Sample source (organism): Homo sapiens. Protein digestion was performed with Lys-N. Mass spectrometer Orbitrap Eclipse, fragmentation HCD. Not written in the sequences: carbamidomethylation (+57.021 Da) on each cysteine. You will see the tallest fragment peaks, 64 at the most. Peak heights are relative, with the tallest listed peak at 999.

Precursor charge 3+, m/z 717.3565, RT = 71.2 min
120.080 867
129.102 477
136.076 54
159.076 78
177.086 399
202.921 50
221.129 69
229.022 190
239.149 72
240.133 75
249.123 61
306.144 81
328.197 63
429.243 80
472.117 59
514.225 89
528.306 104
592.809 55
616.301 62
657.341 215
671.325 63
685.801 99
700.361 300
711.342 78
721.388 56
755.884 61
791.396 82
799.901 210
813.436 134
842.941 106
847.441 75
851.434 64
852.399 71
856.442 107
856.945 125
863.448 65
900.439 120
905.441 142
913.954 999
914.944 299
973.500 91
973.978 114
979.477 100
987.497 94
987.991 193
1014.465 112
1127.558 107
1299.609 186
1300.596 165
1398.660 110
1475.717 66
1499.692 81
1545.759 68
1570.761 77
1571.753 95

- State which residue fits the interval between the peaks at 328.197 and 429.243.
  The peaks are 101.046 apart, matching threonine (T) with residue mass 101.048.

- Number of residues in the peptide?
  Number of residues: 20.

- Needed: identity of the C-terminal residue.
  Residue: glycine (G).

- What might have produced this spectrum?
  KQATVGDINTERPGMLDFTG, probability 99%

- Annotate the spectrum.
  b17++ = 913.954, b2-H2O++ = 120.080, y2 = 177.086, b7 = 700.361, b12++ = 657.341, b15++ = 799.901, b18++ M+1 = 987.991, b17-NH3++ = 905.441, b8 = 813.436, b16++ M+1 = 856.945, b16++ = 856.442, b5 = 528.306, b18++ = 987.497, b15-NH3++ = 791.396, y3-H2O = 306.144, b4 = 429.243, y2-H2O = 159.076, p-H2O+++ = 711.342, b2-NH3 = 240.133, b16-H2O++ = 847.441, b2-H2O = 239.149, y16-H2O++ = 852.399, internal-FT-CO = 221.129, b3 = 328.197, internal-FT = 249.123

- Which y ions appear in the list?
  y2.

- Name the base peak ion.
  m/z 913.954 is identified as b17++, representing the first 17 residues (KQATVGDINTERPGMLD), charge 2+.